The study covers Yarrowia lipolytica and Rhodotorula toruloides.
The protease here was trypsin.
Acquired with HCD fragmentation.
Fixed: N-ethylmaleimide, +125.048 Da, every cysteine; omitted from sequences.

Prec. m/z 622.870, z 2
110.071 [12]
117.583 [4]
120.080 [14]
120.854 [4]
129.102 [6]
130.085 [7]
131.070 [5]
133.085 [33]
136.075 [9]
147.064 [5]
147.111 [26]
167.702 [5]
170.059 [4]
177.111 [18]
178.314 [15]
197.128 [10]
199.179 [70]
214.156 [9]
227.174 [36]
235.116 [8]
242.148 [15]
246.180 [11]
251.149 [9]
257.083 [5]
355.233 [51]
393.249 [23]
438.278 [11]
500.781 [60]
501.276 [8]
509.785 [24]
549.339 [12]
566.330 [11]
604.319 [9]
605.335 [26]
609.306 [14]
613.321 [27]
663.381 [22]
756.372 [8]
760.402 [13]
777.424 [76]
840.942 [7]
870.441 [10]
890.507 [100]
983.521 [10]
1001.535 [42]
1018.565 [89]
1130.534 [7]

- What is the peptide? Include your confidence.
  * LLQINNGVFVK (prob. 99%)

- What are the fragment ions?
  - 120.080: imm F
- 129.102: y1-H2O
- 130.085: y1-NH3
- 147.111: y1
- 199.179: a2
- 214.156: internal LQ-CO
- 227.174: b2
- 242.148: internal LQ
- 246.180: y2
- 355.233: b3
- 393.249: y3
- 501.276: y9-NH3++
- 509.785: y9++
- 549.339: y5
- 566.330: y10++
- 663.381: y6
- 760.402: y7-NH3
- 777.424: y7
- 890.507: y8
- 1001.535: y9-NH3
- 1018.565: y9

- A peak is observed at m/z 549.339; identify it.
  That peak, m/z 549.339, is y5: the last 5 residues (GVFVK), charge 1+.

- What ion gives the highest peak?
  The peak at m/z 890.507 comes from y8, that is, the last 8 residues (INNGVFVK), charge 1+.

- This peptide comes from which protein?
  RHTO0S09e06502g1_1 (RHTO0S_09e06502g, A0A061BCB1, Rhodotorula toruloides), residues 108 to 118 (other genes whose proteins hold it: 2).